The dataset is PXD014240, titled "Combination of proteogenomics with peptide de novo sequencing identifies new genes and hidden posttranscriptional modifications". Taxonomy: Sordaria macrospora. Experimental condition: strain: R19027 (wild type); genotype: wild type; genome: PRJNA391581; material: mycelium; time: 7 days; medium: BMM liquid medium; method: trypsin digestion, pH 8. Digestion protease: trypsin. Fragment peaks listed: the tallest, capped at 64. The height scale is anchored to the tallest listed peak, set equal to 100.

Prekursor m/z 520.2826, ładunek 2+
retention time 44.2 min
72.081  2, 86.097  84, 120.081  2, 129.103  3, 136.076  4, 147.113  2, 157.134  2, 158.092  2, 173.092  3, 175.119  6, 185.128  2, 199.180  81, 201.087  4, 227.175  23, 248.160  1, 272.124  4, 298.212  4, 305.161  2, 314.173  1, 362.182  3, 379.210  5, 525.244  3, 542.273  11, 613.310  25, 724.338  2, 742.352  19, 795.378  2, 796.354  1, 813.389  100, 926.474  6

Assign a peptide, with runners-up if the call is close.
LIAEAYGFR (confidence 99%)

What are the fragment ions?
86.097 → immonium L/I
120.081 → immonium F
136.076 → immonium Y
157.134 → internal IA-CO
158.092 → y1-NH3
173.092 → internal AE-CO
175.119 → y1
185.128 → internal IA
199.180 → a2
201.087 → internal AE
227.175 → b2
272.124 → internal AEA
298.212 → b3
305.161 → y2-NH3
314.173 → internal IAE
362.182 → y3-NH3
379.210 → y3
525.244 → y4-NH3
542.273 → y4
613.310 → y5
724.338 → y6-H2O
742.352 → y6
795.378 → y7-H2O
813.389 → y7
926.474 → y8

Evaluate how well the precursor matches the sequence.
The computed m/z is 520.2822; the error is therefore +0.8 ppm.

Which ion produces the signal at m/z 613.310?
The ion at m/z 613.310 is y5, corresponding to the last 5 residues (AYGFR), charge 1+.

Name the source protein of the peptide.
HAD-superfamily subfamily IIA hydrolase (SMACR_02898, A0A8S8ZH36), residues 185 to 193.

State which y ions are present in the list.
y1, y3, y4, y5, y6, y7 and y8.